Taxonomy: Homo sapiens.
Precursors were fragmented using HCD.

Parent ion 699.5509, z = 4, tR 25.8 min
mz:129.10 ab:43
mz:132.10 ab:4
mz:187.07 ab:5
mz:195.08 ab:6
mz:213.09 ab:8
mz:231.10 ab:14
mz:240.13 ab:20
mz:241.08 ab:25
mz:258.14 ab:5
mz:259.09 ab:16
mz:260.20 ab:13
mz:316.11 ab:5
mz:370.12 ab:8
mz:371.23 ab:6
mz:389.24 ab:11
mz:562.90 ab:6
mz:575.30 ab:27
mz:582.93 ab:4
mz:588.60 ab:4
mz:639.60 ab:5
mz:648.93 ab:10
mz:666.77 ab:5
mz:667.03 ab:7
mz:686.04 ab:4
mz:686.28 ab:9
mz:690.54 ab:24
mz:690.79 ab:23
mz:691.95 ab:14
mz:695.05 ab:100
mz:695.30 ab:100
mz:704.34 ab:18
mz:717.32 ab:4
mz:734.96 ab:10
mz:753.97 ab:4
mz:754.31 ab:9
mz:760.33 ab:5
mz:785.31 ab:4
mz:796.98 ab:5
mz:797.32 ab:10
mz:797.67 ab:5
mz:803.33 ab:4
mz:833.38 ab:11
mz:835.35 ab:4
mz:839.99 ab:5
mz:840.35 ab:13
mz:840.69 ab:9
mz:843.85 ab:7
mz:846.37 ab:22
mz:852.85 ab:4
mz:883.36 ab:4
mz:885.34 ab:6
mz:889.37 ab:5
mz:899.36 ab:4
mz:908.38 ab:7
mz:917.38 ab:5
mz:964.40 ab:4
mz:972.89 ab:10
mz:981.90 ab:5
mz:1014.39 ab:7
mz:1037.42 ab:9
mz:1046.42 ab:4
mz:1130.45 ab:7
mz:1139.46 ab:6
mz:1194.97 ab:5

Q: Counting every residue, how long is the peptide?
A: 23 residues.

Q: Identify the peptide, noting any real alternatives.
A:
  EEEEEKEEEKDKGDEEEEGEEKL: confident

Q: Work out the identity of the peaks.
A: 132.10 y1 | 187.07 internal EG | 231.10 a2 | 240.13 internal EK-H2O | 241.08 b2-H2O | 258.14 internal EK | 259.09 b2 | 260.20 y2 | 316.11 internal EEG | 370.12 b3-H2O | 371.23 y3-H2O | 389.24 y3 | 575.30 y5 | 588.60 y15+++ | 695.05 precursor-H2O++++ | 695.30 precursor-NH3++++ | 704.34 y6 | 717.32 y18+++ | 833.38 y7 | 843.85 b14-H2O++ | 846.37 y21+++ | 852.85 b14++ | 885.34 b7-H2O | 889.37 y22+++ | 908.38 b15-H2O++ | 917.38 b15++ | 972.89 b16-H2O++ | 981.90 b16++ | 1014.39 b8-H2O | 1037.42 b17-H2O++ | 1046.42 b17++ | 1130.45 b19-H2O++ | 1139.46 b19++ | 1194.97 b20-H2O++

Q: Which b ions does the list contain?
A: b2, b14, b15, b16, b17 and b19.

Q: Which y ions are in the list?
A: y1, y2, y3, y5, y6, y7, y15, y18, y21 and y22.